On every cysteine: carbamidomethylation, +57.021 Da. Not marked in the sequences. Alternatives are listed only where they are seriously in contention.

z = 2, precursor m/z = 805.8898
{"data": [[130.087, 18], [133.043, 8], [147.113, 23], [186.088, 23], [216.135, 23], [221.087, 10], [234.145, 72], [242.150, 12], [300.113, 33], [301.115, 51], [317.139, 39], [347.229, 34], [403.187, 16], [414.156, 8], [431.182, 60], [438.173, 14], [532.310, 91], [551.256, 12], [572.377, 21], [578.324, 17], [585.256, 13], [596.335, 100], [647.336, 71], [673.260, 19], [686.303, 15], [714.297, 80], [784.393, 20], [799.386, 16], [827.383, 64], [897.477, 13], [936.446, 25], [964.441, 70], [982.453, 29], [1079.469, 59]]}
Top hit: CRNPGELHN[+0.9840]GQISK - firm, 99%
Modified residues: deamidation on N9 | Molecular formula: C65H107N23O23S | Calculated mass: 1609.7631 Da | Share of listed intensity explained: 82% | Measured neutral mass: 1609.765 Da
Assigned peaks: 532.310 y5, 714.297 b6, 234.145 y2, 647.336 y6, 964.441 b8, 827.383 b7, 431.182 b3, 1079.469 b9, 301.115 int. N[+0.9840]GQ, 317.139 b2, 347.229 y3, 300.113 b2-NH3, 936.446 a8, 216.135 y2-H2O, 147.113 y1, 186.088 int. GQ, 784.393 y7, 130.087 y1-NH3, 799.386 a7, 403.187 a3, 686.303 a6, 438.173 int. HN[+0.9840]GQ, 585.256 b5, 897.477 y8, 242.150 int. QI, 414.156 b3-NH3, 133.043 a1

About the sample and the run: Sampled organism(s): Equus caballus. The sample: material: synovial fluid; health: healthy; collection: post mortem, abattoir; extract: ProteoMiner low-abundance protein enrichment, on-bead tryptic digest. Digested with trypsin. What were the spectra measured on? Q Exactive.